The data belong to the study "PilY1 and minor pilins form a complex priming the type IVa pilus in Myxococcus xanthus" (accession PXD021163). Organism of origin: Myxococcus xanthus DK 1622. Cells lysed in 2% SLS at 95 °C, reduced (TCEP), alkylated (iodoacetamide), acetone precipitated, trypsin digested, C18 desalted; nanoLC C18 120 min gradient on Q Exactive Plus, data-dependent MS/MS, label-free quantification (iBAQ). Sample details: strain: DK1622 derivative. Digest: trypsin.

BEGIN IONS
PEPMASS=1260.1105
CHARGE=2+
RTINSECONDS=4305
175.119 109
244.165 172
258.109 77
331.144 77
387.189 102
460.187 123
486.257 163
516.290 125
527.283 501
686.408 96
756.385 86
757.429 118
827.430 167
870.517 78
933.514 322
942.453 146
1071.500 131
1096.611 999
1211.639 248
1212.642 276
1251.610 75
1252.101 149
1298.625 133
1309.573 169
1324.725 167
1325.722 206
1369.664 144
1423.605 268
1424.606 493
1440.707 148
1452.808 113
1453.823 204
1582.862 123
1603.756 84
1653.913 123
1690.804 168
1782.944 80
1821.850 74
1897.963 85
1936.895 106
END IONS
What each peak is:
  175.119 y1 +R
  516.290 y4 +NLN
  757.429 y7 +AAV
  870.517 y8 +L
  1096.611 y10 +PE
  1211.639 y11 +D
  1324.725 y12 +L
  1452.808 y13 +K
  331.144 b3 +AMQ
  460.187 b4 +E
  1423.605 b12
  486.257 internal-EKLD
  1212.642 y11 iso1
  1325.722 y12 iso1
Best match: AMQEYDEAEKLDPELAAVNLNR (secure, 99%)
PTMs: none | Precursor mass error: +2.2 ppm | Matched intensity: 42% | Cleavages seen: 10 of 21 | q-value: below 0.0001 | Species: Myxococcus xanthus | Neutral mass: 2518.206 Da | Residues whose order the peaks leave open: A1-Q3, Y5-E9, P13-E14, A16-V18, N19-N21